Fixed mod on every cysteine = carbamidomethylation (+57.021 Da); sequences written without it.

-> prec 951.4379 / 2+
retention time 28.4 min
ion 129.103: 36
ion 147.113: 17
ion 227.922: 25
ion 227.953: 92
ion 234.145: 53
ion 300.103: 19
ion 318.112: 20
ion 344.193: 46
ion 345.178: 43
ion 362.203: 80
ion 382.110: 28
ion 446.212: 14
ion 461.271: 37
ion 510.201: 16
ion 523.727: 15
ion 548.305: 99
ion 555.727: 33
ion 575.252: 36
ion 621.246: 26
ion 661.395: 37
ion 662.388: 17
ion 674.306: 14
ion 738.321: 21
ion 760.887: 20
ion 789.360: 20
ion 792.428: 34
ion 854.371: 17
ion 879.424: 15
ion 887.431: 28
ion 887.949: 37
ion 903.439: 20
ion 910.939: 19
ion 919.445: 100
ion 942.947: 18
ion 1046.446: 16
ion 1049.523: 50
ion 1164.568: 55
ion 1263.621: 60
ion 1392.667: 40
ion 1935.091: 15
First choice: M[Oxidation]SM[Oxidation]KEVDEQMLSVQSK
Probability: 99%
Chemical formula: C76H132N20O30S3 | Calculated mass: 1900.8580 Da | Precursor mass error: +1.7 ppm | Explained intensity: 65% | Observed mass: 1900.861 Da
Peak assignments: 548.305: y5 | 362.203: y3 | 1263.621: y11 | 1164.568: y10 | 234.145: y2 | 1049.523: y9 | 344.193: y3-H2O | 345.178: y3-NH3 | 1392.667: y12 | 461.271: y4 | 661.395: y6 | 129.103: y1-H2O | 575.252: b5-CH4SO | 792.428: y7 | 555.727: b9++ | 382.110: b3 | 621.246: b10++ | 738.321: b6 | 760.887: y13++ | 318.112: b3-CH4SO | 147.113: y1 | 1046.446: b9-CH4SO | 510.201: b4

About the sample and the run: Organisms in this study: Mus musculus and Heterocephalus glaber. Conditions of this sample: extract: in-gel tryptic digest. Proteins were digested with trypsin. Acquisition: HCD on Orbitrap Exploris 480.